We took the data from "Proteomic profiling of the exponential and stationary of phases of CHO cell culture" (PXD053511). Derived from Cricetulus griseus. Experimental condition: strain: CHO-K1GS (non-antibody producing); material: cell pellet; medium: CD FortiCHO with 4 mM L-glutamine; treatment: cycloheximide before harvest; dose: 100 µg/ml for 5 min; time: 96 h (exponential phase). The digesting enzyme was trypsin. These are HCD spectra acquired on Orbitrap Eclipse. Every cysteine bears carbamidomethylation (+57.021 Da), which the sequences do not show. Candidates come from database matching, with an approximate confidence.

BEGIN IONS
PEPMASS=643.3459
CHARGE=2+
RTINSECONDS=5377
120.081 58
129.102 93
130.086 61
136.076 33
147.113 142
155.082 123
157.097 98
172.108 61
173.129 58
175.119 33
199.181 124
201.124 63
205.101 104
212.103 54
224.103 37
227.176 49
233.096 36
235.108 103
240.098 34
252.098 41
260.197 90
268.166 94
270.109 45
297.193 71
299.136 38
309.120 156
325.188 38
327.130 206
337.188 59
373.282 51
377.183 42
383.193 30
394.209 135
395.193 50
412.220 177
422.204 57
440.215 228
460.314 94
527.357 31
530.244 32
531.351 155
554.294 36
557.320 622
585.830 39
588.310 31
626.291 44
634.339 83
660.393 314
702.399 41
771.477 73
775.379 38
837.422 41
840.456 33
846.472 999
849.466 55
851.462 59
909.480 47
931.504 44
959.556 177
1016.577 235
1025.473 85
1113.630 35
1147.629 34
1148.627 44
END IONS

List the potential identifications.
1) DGPGLWEASLLK: 99%

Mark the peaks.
{"y1-18": 129.102, "y1-17": 130.086, "y1": 147.113, "internal GP": 155.082, "internal SL-28": 173.129, "internal LL-28": 199.181, "internal SL": 201.124, "internal GPG": 212.103, "internal LL": 227.176, "b3-18": 252.098, "y2": 260.197, "internal PGL": 268.166, "b3": 270.109, "a4": 299.136, "b4-18": 309.120, "internal GPGL": 325.188, "b4": 327.130, "y3": 373.282, "a5": 412.220, "b5-18": 422.204, "b5": 440.215, "y4": 460.314, "y5": 531.351, "y10^2+": 557.320, "y11^2+": 585.830, "b6": 626.291, "precursor-18^2+": 634.339, "y6": 660.393, "y7": 846.472, "y8": 959.556, "y9": 1016.577, "y10": 1113.630}